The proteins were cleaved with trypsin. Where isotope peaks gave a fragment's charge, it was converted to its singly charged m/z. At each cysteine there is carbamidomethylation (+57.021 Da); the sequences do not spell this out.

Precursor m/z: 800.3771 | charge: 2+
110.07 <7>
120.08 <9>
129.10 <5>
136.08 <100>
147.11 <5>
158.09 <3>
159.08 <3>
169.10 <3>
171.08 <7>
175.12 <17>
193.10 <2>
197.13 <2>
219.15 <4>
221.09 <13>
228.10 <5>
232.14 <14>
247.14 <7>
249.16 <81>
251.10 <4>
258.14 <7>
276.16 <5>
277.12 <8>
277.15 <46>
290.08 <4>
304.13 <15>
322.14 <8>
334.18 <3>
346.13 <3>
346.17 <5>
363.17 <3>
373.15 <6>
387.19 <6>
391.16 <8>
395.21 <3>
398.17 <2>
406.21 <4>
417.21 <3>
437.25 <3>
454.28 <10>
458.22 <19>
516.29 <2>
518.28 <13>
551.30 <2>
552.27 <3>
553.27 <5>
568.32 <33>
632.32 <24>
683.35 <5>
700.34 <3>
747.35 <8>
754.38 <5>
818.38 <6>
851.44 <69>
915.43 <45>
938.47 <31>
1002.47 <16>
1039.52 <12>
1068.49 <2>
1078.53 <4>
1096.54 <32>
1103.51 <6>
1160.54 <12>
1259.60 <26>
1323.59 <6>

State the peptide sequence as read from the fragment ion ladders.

Neutral mass 1598.740 Da (precursor m/z 800.3771, 2+).

The y series goes from the C-terminus, and its starting value is water plus a proton (19.018):
y1 175.12: +156.10 = R
y? 518.28: +343.16 = a stretch that the mass alone does not identify
y? 632.32: +114.04 = N
y? 747.35: +115.03 = D
y? 818.38: +71.03 = A
y? 915.43: +97.05 = P
y? 1002.47: +87.04 = S
y? 1103.51: +101.04 = T
y? 1160.54: +57.03 = G
y? 1323.59: +163.05 = Y
Final y -> MH+: 276.16 = a mass that would fit L/I + Y

Combined: [gap 276.16]YGTSPADN[gap 343.16]R. These steps give only the mass of each gap.

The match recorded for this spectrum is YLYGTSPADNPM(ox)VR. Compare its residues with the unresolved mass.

276.16: YL, 276.147 by calculation
343.16: PM(ox)V, 343.157 by calculation
The peptide's calculated mass is 1598.740 Da.

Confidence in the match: 0.95
Fragment ions:
* 175.12 = y1
* 518.28 = y4
* 632.32 = y5
* 747.35 = y6
* 818.38 = y7
* 915.43 = y8
* 458.22 = y8++
* 1002.47 = y9
* 1103.51 = y10
* 1160.54 = y11
* 1323.59 = y12
* 277.15 = b2
* 158.09 = y1-NH3
* 454.28 = y4-CH4SO
* 568.32 = y5-CH4SO
* 683.35 = y6-CH4SO
* 754.38 = y7-CH4SO
* 851.44 = y8-CH4SO
* 938.47 = y9-CH4SO
* 1039.52 = y10-CH4SO
* 1096.54 = y11-CH4SO
* 1259.60 = y12-CH4SO
* 249.16 = a2
* 159.08 = int GT
* 169.10 = int PA
* 193.10 = int YG-CO
* 221.09 = int YG
* 304.13 = int YGT-H2O
* 322.14 = int YGT
* 334.18 = int LYG
* 398.17 = int PADN
* 136.08 = immonium Y